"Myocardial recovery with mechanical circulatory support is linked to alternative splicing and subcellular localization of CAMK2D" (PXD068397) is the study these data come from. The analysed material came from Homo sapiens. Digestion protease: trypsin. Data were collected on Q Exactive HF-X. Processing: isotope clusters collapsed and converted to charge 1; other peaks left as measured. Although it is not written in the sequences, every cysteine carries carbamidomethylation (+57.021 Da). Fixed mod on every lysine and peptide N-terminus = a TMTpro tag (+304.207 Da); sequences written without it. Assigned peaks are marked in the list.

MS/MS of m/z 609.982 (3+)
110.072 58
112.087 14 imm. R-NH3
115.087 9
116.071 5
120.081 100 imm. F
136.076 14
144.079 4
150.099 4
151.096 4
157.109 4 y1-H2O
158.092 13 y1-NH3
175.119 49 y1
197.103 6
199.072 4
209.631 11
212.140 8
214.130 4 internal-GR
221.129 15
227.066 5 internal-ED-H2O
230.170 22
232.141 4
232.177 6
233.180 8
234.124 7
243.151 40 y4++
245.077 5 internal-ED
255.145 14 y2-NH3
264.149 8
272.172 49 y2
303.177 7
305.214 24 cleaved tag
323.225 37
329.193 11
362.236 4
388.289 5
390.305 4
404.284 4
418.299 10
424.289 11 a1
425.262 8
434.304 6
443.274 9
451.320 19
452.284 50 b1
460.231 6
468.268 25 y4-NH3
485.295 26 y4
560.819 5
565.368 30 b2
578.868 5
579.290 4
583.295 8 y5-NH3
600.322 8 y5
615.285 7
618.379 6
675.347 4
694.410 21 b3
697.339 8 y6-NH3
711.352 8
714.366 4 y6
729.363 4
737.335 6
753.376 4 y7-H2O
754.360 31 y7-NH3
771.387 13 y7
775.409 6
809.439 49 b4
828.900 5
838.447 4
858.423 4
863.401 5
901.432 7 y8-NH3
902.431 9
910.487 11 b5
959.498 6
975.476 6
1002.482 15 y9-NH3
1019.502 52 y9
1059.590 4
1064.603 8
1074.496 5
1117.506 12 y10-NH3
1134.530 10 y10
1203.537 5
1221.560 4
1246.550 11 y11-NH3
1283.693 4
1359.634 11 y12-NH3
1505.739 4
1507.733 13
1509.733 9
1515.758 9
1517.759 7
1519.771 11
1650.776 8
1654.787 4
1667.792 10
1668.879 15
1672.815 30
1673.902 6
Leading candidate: FLEDTFGNDGRPR
Confidence: high
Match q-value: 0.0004; Taxon: Homo sapiens; Precursor neutral mass: 1826.924 Da